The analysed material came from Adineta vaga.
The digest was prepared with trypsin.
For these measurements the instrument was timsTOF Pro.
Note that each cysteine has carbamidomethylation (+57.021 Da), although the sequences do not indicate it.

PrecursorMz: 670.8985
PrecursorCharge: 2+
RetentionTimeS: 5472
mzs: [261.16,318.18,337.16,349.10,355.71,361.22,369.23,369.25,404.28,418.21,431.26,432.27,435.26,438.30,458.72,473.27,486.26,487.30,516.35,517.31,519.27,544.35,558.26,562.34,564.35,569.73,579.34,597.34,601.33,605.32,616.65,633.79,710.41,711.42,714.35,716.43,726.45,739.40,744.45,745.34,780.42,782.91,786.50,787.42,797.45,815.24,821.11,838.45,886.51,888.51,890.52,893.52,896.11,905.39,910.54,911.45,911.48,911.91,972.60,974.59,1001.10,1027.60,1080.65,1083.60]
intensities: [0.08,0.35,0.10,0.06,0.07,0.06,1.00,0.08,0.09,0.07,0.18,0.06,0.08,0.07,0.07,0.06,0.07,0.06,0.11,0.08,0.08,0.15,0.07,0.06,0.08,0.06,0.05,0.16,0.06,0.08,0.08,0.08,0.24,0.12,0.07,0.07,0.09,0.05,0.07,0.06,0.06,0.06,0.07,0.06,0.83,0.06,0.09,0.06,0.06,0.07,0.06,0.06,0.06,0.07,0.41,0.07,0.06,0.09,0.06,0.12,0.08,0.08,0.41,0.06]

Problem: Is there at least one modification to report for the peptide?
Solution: The answer is no.

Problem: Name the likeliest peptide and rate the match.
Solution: FLGLISLIDPPR [0.99]

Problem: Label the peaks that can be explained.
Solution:
b2 261.16
b3 318.18
y6²⁺ 355.71
y3 369.23
b4 431.26
a5 516.35
b5 544.35
y5-H2O 579.34
y5 597.34
y6 710.41
b7-H2O 726.45
b7 744.45
y7-NH3 780.42
y7 797.45
y8-NH3 893.52
y8 910.54
y10 1080.65

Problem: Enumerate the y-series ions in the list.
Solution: y3, y5, y6, y7, y8 and y10.

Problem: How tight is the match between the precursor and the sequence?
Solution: That is an error of -2.9 ppm, since the calculated m/z is 670.9005.

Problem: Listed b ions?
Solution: b2, b3, b4, b5 and b7.